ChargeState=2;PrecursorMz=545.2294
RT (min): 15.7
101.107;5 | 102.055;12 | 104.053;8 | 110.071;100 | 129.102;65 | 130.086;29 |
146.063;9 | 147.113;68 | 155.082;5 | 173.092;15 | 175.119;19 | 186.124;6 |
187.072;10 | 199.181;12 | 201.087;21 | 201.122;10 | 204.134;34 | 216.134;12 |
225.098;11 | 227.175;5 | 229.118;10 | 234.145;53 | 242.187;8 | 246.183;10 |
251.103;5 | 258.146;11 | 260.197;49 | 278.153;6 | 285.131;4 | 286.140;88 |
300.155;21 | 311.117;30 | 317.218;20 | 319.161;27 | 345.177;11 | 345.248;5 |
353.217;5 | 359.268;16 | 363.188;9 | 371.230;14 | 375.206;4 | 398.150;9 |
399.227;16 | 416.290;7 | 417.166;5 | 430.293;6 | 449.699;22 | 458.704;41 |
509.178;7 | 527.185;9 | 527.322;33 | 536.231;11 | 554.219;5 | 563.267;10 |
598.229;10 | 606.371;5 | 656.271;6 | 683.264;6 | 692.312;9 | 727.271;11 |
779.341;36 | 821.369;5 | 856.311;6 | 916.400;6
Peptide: (ac)-MHSEAEESK (confidence 0.99)
Elemental formula: C43H68N12O19S
Theoretical neutral mass: 1088.4444 Da
Precursor error: -0.2 ppm
Explained intensity: 55%
Backbone bonds with an ion: 8 of 8
Observed mass: 1088.444 Da
What each peak is: 147.113 (y1 +K); 234.145 (y2 +S); 363.188 (y3 +E); 563.267 (y5 +AE); 692.312 (y6 +E); 779.341 (y7 +S); 916.400 (y8 +H); 458.704 (y8++); 311.117 (b2 +(ac)-MH); 398.150 (b3 +S); 598.229 (b5 +EA); 727.271 (b6 +E); 856.311 (b7 +E); 129.102 (y1-H2O); 130.086 (y1-NH3); 216.134 (y2-H2O); 345.177 (y3-H2O); 449.699 (y8-H2O++); 509.178 (b4-H2O); 146.063 (a1); 173.092 (internal-EA-CO); 201.087 (internal-EA); 225.098 (internal-HS); 101.107 (Imm-K); 102.055 (Imm-E); 104.053 (Imm-M); 110.071 (Imm-H)

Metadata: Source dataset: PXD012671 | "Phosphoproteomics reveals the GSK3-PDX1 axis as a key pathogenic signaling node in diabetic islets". Species in the dataset: Homo sapiens and Mus musculus. Sample details: material: pancreatic islets. For digestion, trypsin was used. MS/MS on Q Exactive, fragmentation by HCD.